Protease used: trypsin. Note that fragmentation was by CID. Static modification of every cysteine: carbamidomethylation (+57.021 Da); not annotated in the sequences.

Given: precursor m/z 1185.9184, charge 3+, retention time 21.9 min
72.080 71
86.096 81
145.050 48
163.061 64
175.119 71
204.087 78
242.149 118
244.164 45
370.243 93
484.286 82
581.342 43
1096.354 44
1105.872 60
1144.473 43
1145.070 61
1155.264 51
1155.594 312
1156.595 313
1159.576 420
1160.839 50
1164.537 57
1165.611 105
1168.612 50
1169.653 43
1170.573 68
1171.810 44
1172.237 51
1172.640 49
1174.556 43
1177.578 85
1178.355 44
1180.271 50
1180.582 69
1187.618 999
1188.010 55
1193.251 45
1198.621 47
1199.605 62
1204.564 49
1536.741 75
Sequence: IQKNPVLQQVACLGYSSVVNRYCSQTSACPK
Chance of being right: 0.60
Other possibilities: none of these (confidence 0.40)
Fragment assignments: 72.080 -> imm. V, 86.096 -> imm. L/I, 242.149 -> b(2), 244.164 -> y(2), 370.243 -> b(3), 484.286 -> b(4), 581.342 -> b(5), 1536.741 -> y(27)(2+)